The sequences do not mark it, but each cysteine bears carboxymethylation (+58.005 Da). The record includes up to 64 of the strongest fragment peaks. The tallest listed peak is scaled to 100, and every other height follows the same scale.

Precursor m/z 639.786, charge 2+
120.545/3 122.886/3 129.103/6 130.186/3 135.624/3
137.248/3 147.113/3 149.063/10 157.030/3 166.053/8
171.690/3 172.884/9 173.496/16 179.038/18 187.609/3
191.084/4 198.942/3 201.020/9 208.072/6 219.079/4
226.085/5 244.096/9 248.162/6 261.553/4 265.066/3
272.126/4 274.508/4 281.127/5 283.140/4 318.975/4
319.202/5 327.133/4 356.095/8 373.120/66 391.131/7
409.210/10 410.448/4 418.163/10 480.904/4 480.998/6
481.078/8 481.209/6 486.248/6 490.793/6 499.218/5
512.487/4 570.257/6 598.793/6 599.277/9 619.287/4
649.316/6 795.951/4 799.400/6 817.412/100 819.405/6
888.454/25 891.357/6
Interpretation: ENM[Oxidation]APANSEATK - 99%
Formula: C50H83N15O22S | Share of listed intensity explained: 53% | Backbone bonds with an ion: 7 of 11 | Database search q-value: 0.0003 | Organism: Homo sapiens | Neutral mass: 1277.557 Da | Order not fixed by the main ion series: E1-N2, P5-A6, N7-E9
Identified fragments: 129.103 -> y1-H2O, 147.113 -> y1, 226.085 -> b2-H2O, 244.096 -> b2, 248.162 -> y2, 283.140 -> int(PAN), 319.202 -> y3, 327.133 -> b3-CH4SO, 373.120 -> b3-H2O, 391.131 -> b3, 409.210 -> y8++, 499.218 -> int(PANSE), 570.257 -> int(PANSEA), 649.316 -> y6, 799.400 -> y8-H2O, 817.412 -> y8, 888.454 -> y9

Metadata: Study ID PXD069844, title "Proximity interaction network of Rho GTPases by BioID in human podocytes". The material is from Homo sapiens. The sample: material: immortalized podocytes, streptavidin pulldown; treatment: BioID bait Rac1; genotype: wild type. The protease used was trypsin. Mass spectrometer: Orbitrap Fusion.